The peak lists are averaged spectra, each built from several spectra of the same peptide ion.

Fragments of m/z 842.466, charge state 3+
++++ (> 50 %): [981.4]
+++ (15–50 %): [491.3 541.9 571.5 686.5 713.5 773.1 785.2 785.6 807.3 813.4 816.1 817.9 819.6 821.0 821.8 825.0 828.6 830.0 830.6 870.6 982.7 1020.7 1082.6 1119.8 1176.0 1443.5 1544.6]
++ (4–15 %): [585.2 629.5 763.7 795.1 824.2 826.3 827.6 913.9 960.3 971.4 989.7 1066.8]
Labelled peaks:
* 571.5 = y5
* 686.5 = y6
* 981.4 = y9
* 491.3 = y9^2
* 1082.6 = y10
* 541.9 = y10^2
* 828.6 = y16^2
* 913.9 = y18^2
* 971.4 = y19^2
* 1020.7 = y20^2
* 813.4 = b8
* 870.6 = b9
* 629.5 = b13^2
* 1443.5 = b15
* 1544.6 = b16
* 773.1 = b16^2
* 821.8 = b17^2
* 1119.8 = b23^2
* 1176.0 = b24^2
* 819.6 = y16-18^2
* 713.5 = b15-18^2
* 785.2 = y15^2 or y7
Best candidate: STALIVDIGSDNASVTPVVDGLIIR [highly likely, 90%]
Theoretical neutral mass: 2524.3748 Da; Intensity explained: 64%; Source protein: SWI/SNF and RSC complexes subunit arp42 (arp42, Q09849); Residues: 143-167; Species: Schizosaccharomyces pombe; Residues the ladder does not order: S1-I5, S10-A13, S14-V15, G21-I23

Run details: Source species: Schizosaccharomyces pombe. For these spectra the fragmentation method was CID. Fragment m/z values are accurate only to about 0.5.